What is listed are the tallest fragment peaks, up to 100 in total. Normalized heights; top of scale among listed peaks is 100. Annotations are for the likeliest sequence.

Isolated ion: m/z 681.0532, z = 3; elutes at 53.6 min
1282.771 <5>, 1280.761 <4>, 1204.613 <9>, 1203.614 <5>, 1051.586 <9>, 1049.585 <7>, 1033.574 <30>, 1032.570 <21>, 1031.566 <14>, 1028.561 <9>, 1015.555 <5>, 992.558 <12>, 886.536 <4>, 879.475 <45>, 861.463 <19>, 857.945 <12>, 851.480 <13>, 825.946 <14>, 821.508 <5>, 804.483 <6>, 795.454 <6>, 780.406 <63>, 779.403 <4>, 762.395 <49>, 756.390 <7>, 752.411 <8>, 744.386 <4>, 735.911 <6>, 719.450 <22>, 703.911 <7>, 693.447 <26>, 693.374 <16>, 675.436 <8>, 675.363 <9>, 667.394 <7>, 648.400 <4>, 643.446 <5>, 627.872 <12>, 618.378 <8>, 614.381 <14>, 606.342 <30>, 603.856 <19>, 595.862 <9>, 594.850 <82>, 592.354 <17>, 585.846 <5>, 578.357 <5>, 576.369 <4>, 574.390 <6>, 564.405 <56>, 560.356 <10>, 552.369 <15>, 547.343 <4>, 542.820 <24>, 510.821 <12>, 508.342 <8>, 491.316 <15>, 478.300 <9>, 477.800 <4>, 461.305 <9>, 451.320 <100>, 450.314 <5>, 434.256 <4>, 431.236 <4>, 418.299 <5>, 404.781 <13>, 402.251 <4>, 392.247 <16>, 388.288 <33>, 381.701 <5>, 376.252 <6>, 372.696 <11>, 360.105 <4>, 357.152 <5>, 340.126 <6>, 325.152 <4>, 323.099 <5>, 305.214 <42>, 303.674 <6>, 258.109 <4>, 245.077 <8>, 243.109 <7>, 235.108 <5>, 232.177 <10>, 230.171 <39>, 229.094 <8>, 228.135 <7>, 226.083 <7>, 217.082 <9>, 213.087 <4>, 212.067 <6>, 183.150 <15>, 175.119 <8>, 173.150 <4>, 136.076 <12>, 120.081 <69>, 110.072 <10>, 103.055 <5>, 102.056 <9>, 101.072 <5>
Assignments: 451.320: y1+ +K[TMTpro], 564.405: y2+ +L, 693.447: y3+ +E, 821.508: y4+ +Q, 1049.585: y6+ +NN, 392.247: b1+ +[TMTpro]-S, 491.316: b2+ +V, 606.342: b3+ +D, 693.374: b4+ +S, 780.406: b5+ +S, 879.475: b6+ +V, 992.558: b7+ +I, 675.436: y3-H2O+, 804.483: y4-NH3+, 402.251: y4-H2O++, 1032.570: y6-NH3+, 675.363: b4-H2O+, 762.395: b5-H2O+, 861.463: b6-H2O+, 1203.614: b9-NH3+, 752.411: a5+, 851.480: a6+, 357.152: internal NNQ, 101.072: immonium Q, 102.056: immonium E, 305.214: intact tag
Interpretation: [TMTpro]-SVDSSVINNQELK[TMTpro]
Estimated confidence: firm
Modified residues: a TMTpro tag on the N-terminus and a TMTpro tag on K13 | Calculated mass: 2040.1348 Da | Error: +1.4 ppm | Share of listed intensity explained: 42% | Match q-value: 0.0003

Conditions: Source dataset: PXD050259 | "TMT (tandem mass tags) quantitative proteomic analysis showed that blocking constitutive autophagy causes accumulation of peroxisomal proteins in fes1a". The sample under study is from Arabidopsis thaliana. Conditions of this sample: material: seedlings; medium: MS solid medium. Digested with trypsin. Precursors were fragmented using HCD; instrument: Q Exactive HF.